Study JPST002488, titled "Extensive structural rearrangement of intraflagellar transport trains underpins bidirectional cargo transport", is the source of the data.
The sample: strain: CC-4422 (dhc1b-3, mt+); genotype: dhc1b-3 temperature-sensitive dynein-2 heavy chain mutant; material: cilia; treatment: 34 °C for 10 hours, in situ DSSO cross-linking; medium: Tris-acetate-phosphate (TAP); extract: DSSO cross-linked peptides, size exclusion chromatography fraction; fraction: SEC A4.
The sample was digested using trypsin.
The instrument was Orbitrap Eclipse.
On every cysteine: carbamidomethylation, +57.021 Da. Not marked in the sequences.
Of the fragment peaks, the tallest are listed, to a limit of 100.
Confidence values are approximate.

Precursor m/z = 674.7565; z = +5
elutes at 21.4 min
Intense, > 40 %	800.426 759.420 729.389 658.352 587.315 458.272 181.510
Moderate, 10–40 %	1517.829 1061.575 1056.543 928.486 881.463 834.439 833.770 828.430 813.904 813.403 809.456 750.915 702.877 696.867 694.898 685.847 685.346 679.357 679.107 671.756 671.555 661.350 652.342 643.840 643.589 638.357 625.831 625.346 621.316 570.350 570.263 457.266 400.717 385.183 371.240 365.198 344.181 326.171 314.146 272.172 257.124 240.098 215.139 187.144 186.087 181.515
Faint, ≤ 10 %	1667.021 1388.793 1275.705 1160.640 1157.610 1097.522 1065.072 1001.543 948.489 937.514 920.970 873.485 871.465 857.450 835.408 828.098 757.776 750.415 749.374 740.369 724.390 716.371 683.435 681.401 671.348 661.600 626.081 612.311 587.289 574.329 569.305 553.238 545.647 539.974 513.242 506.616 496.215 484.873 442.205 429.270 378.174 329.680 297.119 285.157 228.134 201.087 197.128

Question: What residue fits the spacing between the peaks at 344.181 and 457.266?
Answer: Gap of 113.085 observed, consistent with residue mass 113.084 for leucine or isoleucine (L/I).

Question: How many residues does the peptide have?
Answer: Residue count: 32.

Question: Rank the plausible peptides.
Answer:
#1 LTELLIAAHGQQLEVQQQQGQQGAAAAESVPR	secure

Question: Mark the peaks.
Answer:
| m/z | ion |
|---|---|
| 186.087 | GQ internal |
| 187.144 | a(2) |
| 197.128 | b(2)-H2O |
| 201.087 | AE internal |
| 215.139 | b(2) |
| 228.134 | VQ internal |
| 257.124 | QQ internal |
| 272.172 | y(2) |
| 285.157 | y(5)-H2O^2 |
| 314.146 | GQQ internal |
| 326.171 | b(3)-H2O |
| 329.680 | y(6)^2 |
| 344.181 | b(3) |
| 365.198 | y(7)^2 |
| 371.240 | y(3) |
| 385.183 | QQQ internal |
| 400.717 | y(8)^2 |
| 429.270 | a(4) |
| 442.205 | QQQG internal |
| 457.266 | b(4) |
| 458.272 | y(4) |
| 513.242 | QQQQ internal |
| 569.305 | y(5)-H2O |
| 570.350 | b(5) |
| 574.329 | b(11)^2 |
| 587.315 | y(5) |
| 612.311 | y(13)-H2O^2 |
| 621.316 | y(13)^2 |
| 638.357 | b(12)^2 |
| 658.352 | y(6) |
| 671.348 | p-NH3^5 |
| 683.435 | b(6) |
| 685.346 | y(14)^2 |
| 685.847 | y(14)^2 iso1 |
| 694.898 | b(13)^2 |
| 729.389 | y(7) |
| 740.369 | y(15)-H2O^2 |
| 749.374 | y(15)^2 |
| 750.415 | b(14)-H2O^2 |
| 750.915 | b(14)-H2O^2 iso1 |
| 759.420 | b(14)^2 |
| 800.426 | y(8) |
| 813.403 | y(16)^2 |
| 813.904 | y(16)^2 iso1 |
| 871.465 | y(9) |
| 928.486 | y(10) |
| 1056.543 | y(11) |
| 1065.072 | b(19)^2 |
| 1157.610 | b(21)^2 |
| 1275.705 | b(12) |
| 1388.793 | b(13) |
| 1517.829 | b(14) |

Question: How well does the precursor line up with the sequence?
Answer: The calculated m/z comes out at 674.7560, for an error of +0.7 ppm.

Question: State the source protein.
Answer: RmlD-like substrate binding domain-containing protein (CHLRE_17g718250v5, A0A2K3CQ43), residues 219 to 250.